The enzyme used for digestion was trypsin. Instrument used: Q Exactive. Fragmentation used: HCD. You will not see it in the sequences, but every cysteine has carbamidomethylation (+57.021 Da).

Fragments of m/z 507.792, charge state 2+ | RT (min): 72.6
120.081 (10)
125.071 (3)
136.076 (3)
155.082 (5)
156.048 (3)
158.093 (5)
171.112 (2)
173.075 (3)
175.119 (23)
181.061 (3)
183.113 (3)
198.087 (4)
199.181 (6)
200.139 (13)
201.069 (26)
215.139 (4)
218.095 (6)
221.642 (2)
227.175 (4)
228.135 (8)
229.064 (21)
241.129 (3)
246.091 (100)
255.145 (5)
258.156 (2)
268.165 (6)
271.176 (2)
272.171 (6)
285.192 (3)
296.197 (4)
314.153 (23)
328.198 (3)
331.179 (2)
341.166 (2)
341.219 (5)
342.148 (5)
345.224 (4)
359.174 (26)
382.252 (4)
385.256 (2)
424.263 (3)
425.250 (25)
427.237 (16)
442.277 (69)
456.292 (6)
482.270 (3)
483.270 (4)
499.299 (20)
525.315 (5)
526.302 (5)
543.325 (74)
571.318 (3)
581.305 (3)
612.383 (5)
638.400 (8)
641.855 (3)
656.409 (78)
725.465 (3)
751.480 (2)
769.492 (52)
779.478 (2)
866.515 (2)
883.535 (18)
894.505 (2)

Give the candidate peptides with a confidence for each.
MNLLTPGLR
Confidence in the match: firm, 99%
Other candidates: nothing close

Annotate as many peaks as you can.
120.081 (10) ?
125.071 (3) ?
136.076 (3) ?
155.082 (5) int. PG
156.048 (3) ?
158.093 (5) y1-NH3
171.112 (2) int. GL
173.075 (3) ?
175.119 (23) y1
181.061 (3) ?
183.113 (3) ?
198.087 (4) ?
199.181 (6) int. LL-CO
200.139 (13) int. NL-CO
201.069 (26) ?
215.139 (4) int. LT
218.095 (6) a2
221.642 (2) y4++
227.175 (4) int. LL
228.135 (8) int. NL
229.064 (21) b2-NH3
241.129 (3) ?
246.091 (100) b2
255.145 (5) ?
258.156 (2) ?
268.165 (6) int. PGL
271.176 (2) y2-NH3
272.171 (6) ?
285.192 (3) ?
296.197 (4) ?
314.153 (23) ?
328.198 (3) y3-NH3
331.179 (2) a3
341.166 (2) b3-H2O
341.219 (5) int. NLL
342.148 (5) b3-NH3
345.224 (4) y3
359.174 (26) b3
382.252 (4) ?
385.256 (2) ?
424.263 (3) ?
425.250 (25) y4-NH3
427.237 (16) ?
442.277 (69) y4
456.292 (6) ?
482.270 (3) ?
483.270 (4) ?
499.299 (20) ?
525.315 (5) y5-H2O
526.302 (5) y5-NH3
543.325 (74) y5
571.318 (3) ?
581.305 (3) ?
612.383 (5) ?
638.400 (8) y6-H2O
641.855 (3) ?
656.409 (78) y6
725.465 (3) ?
751.480 (2) y7-H2O
769.492 (52) y7
779.478 (2) ?
866.515 (2) y8-NH3
883.535 (18) y8
894.505 (2) ?

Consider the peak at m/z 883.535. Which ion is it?
m/z 883.535 is assigned as y8, that is, the last 8 residues (NLLTPGLR), charge 1+.

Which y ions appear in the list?
y1, y3, y4, y5, y6, y7 and y8.

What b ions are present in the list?
b2 and b3.